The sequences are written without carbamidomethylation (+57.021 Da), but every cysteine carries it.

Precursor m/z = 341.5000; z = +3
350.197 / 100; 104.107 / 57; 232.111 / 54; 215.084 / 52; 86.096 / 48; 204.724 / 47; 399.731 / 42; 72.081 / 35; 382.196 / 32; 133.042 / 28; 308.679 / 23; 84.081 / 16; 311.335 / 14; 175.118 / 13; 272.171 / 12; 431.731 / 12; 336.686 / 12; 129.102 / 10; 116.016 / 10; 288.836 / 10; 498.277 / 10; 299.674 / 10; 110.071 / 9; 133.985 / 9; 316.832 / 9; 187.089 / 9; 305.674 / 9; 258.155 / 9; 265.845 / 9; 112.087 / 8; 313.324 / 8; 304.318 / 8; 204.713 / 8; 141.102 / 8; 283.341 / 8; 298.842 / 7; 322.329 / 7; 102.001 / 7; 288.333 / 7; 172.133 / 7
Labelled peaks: 175.12 [y1]; 272.17 [y2]; 258.16 [y4^2]; 308.68 [y5^2]; 382.20 [y6^2]; 431.73 [y7^2]; 498.28 [y4-17]; 299.67 [y5-18^2]; 350.20 [y6-64^2]; 399.73 [y7-64^2]; 133.04 [a1]; 232.11 [a2]; 72.08 [imm(V)]; 112.09 [imm(R-17)]
Sequence: CVM[Oxidation]TSRPR
Match probability: 99%
Modified residues: oxidation on M3
Chemical formula: C39H71N15O13S2
Precursor error: -1.5 ppm
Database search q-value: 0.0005
Protein match: Small ribosomal subunit protein uS14m (Mrps14, Q9CR88)
Location: 91-98
Species: Mus musculus
Order not shown by the fragments: S5-R6

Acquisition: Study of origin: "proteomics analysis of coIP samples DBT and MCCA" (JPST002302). The biological material was derived from Mus musculus. Recorded for this sample: treatment: anti-DBT antibody pull-down. Enzyme used for proteolysis: trypsin. Recorded with HCD fragmentation (instrument: Q Exactive).